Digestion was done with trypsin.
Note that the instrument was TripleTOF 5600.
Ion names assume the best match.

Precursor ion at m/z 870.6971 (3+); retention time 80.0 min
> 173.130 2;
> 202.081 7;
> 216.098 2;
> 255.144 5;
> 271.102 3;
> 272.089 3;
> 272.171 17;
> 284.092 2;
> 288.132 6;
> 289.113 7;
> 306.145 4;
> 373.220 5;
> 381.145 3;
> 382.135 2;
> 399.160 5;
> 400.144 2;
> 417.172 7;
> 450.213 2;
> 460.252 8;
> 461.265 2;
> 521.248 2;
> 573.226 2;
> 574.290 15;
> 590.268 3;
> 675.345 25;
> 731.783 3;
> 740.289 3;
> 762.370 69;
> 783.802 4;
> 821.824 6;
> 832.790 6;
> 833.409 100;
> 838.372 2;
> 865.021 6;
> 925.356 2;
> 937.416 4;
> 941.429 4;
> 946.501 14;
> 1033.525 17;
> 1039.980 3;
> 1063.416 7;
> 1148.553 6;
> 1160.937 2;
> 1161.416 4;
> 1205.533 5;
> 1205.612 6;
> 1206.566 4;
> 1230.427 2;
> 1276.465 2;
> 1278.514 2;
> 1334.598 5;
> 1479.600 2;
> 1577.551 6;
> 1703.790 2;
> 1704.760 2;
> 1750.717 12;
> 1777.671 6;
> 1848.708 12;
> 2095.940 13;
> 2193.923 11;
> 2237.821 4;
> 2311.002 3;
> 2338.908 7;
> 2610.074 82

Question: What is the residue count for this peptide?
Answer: The peptide is 26 residues long.

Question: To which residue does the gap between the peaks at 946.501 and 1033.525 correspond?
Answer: The spacing comes out at 87.024. That corresponds to serine (S), residue mass 87.032.

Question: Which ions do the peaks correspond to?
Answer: y8 at 833.409 | precursor at 2610.074 | y7 at 762.370 | y6 at 675.345 | y10 at 1033.525 | y2 at 272.171 | y5 at 574.290 | y9 at 946.501 | y22-H3PO4 at 2095.940 | b19 at 1848.708 | b19-H3PO4 at 1750.717 | y22 at 2193.923 | y4 at 460.252 | b2 at 202.081 | b24 at 2338.908 | b4 at 417.172 | b3 at 289.113 | b18 at 1777.671 | precursor-NH3+++ at 865.021 | b17++ at 832.790 | b16 at 1577.551 | y11 at 1148.553 | y13 at 1334.598 | y3 at 373.220 | y2-NH3 at 255.144 | b4-H2O at 399.160 | b10 at 937.416 | b17-H3PO4++ at 783.802 | b23 at 2237.821 | b12 at 1161.416 | b16-H3PO4++ at 740.289 | b3-NH3 at 272.089 | b3-H2O at 271.102 | y24-H3PO4 at 2311.002 | internal SQ at 216.098 | b13 at 1276.465 | internal PASHGA at 521.248 | b24-H2O++ at 1160.937 | b4-NH3 at 400.144 | b16-H3PO4 at 1479.600

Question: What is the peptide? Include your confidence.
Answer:
1) SNSQPASHGAS[Phospho]GDEGDSLASTNSTPR (0.95)